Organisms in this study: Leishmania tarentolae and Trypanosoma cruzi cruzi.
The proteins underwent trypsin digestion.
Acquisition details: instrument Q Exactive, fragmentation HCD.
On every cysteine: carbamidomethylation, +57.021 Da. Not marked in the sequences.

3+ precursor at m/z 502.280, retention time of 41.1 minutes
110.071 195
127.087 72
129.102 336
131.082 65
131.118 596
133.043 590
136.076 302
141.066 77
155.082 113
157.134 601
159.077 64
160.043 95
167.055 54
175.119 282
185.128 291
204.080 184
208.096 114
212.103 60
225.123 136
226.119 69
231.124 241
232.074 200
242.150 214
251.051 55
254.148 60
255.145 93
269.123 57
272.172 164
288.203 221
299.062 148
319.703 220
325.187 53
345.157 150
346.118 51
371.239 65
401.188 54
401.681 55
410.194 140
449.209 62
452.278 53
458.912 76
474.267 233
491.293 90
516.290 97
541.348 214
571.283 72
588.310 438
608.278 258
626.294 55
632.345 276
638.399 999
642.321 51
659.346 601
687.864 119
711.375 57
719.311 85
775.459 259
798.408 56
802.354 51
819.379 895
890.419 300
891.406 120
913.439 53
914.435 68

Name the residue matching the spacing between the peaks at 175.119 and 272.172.
Peak-to-peak difference 97.053; matches proline (P), residue mass 97.053.

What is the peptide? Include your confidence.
{"LQGSTDKHPGLVPR": "almost certain, 99%"}

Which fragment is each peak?
110.071 [imm H] | 175.119 [y_1] | 225.123 [b_2-NH3] | 242.150 [b_2] | 255.145 [y_2-NH3] | 272.172 [y_2] | 319.703 [y_6++] | 371.239 [y_3] | 452.278 [y_8++] | 541.348 [y_5] | 632.345 [y_12++] | 638.399 [y_6] | 687.864 [y_13-NH3++] | 775.459 [y_7]

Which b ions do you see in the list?
b2.

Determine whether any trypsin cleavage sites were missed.
missed=1; after K7.

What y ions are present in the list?
y1, y2, y3, y5, y6, y7, y8 and y12.

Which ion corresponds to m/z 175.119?
Assignment for m/z 175.119: y_1, i.e. the last residue (R), charge 1+.